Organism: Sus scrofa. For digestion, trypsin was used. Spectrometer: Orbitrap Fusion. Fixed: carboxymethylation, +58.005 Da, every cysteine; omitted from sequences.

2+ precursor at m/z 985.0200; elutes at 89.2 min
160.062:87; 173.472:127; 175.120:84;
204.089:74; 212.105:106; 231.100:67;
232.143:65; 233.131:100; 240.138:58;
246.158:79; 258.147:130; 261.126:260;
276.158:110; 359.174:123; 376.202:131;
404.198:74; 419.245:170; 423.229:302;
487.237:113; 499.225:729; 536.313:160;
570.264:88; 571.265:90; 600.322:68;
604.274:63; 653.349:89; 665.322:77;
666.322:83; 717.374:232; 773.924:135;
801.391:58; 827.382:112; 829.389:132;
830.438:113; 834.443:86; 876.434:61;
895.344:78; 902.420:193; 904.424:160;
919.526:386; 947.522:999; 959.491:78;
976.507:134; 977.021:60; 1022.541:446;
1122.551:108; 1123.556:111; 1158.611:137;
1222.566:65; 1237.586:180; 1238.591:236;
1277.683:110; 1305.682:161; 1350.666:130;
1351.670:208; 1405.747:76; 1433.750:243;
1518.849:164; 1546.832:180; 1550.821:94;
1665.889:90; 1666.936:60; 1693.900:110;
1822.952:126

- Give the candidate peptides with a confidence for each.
    YVRPGGGFIPNFQLFEK 99%

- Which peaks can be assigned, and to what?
  - 212.105: PN internal
- 258.147: y2-H2O
- 276.158: y2
- 359.174: PNF internal
- 419.245: b3
- 423.229: y3
- 487.237: PNFQ internal
- 536.313: y4
- 600.322: PNFQL internal
- 653.349: b12++
- 717.374: b13++
- 773.924: b14++
- 834.443: b8
- 919.526: a9
- 947.522: b9
- 976.507: precursor-NH3++
- 1022.541: y8
- 1158.611: b11
- 1305.682: b12
- 1405.747: a13
- 1433.750: b13
- 1546.832: b14
- 1550.821: y14
- 1693.900: b15
- 1822.952: b16

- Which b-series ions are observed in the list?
  b3, b8, b9, b11, b12, b13, b14, b15 and b16.

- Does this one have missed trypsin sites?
  No.

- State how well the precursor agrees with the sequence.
  Theoretical m/z = 985.0202, thus error = -0.2 ppm.